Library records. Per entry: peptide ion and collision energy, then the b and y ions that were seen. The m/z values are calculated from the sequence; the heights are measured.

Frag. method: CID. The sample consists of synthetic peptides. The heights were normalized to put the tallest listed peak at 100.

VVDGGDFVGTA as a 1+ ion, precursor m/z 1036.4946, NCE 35
[494.26,3] "y5"
[543.24,4] "b6"
[609.29,1] "y6"
[690.31,40] "b7"
[723.33,5] "y8"
[789.38,100] "b8"
[838.36,14] "y9"
[846.40,21] "b9"
[947.45,49] "b10"

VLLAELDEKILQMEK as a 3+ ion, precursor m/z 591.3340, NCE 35
[213.16,7] "b2"
[326.24,2] "b3"
[509.78,2] "y8²⁺"
[623.84,2] "y10²⁺"
[688.36,5] "y11²⁺"
[723.88,19] "y12²⁺"
[780.42,100] "y13²⁺"
[836.96,6] "y14²⁺"

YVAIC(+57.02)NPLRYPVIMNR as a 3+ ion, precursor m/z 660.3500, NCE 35
[263.14,7] "b2"
[334.18,3] "b3"
[365.21,2] "y6²⁺"
[420.20,1] "y3"
[447.26,1] "b4"
[524.79,2] "y8²⁺"
[533.29,2] "y4"
[544.29,3] "b9²⁺"
[625.82,3] "b10²⁺"
[629.86,4] "y10²⁺"
[632.35,3] "y5"
[674.35,2] "b11²⁺"
[686.88,4] "y11²⁺"
[723.88,2] "b12²⁺"
[729.41,5] "y6"
[766.89,19] "y12²⁺"
[823.44,13] "y13²⁺"
[858.96,100] "y14²⁺"
[892.47,3] "y7"
[908.49,2] "y15²⁺"